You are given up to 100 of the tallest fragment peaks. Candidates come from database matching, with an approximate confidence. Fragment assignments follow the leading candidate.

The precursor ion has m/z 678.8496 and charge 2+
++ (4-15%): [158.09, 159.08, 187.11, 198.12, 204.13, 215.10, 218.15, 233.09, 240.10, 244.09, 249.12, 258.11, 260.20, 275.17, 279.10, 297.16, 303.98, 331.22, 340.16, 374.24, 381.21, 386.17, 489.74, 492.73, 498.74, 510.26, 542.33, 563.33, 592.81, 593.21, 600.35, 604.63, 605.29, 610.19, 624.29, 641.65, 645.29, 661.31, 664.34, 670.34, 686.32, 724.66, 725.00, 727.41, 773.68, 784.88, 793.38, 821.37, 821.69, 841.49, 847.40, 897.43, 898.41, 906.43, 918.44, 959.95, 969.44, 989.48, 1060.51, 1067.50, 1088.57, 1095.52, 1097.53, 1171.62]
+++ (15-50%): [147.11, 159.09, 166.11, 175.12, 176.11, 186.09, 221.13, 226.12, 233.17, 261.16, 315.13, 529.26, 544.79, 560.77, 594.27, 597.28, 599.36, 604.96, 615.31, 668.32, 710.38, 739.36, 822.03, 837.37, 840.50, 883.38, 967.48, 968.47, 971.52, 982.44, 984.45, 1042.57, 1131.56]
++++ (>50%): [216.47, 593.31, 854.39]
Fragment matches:
| m/z | ion |
|---|---|
| 599.36 | y7+ |
| 186.09 | b2+ |
| 147.11 | y1+ |
| 1042.57 | y11+ |
| 840.50 | y9+ |
| 315.13 | b3+ |
| 710.38 | y8-NH3+ |
| 542.33 | y6+ |
| 204.13 | y2+ |
| 1171.62 | y12+ |
| 386.17 | b4+ |
| 158.09 | a2+ |
| 275.17 | y3+ |
| 187.11 | y2-NH3+ |
| 727.41 | y8+ |
| 670.34 | precursor-NH3++ |
| 969.44 | b10+ |
Top hit: NAEAMLQGPGLAGK (very strong)
Formula: C57H97N17O19S; Theoretical neutral mass: 1355.6867 Da; Precursor error: -1.5 ppm; Bond coverage: 11 of 13; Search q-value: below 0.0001; From protein: FLII actin remodeling protein (FLII, A0AAA9TV36); Observed mass: 1355.685 Da
Likely co-fragmented peptide: VDQSLHTNTALDAASEYAK (3+, m/z 678.66): b2+ 215.10, y2+ 218.15, y3+ 381.21, y5+ 597.28, y6+ 668.32, y7+ 739.36, y8+ 854.39

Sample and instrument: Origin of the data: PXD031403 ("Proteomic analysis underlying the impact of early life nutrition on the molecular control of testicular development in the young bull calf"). The origin of the sample is Bos taurus. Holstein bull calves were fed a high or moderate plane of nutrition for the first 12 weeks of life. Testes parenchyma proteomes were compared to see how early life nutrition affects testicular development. Conditions of this sample: material: testes parenchyma. The proteins were cleaved with trypsin. The measurements used Q Exactive as the mass spectrometer and HCD for fragmentation.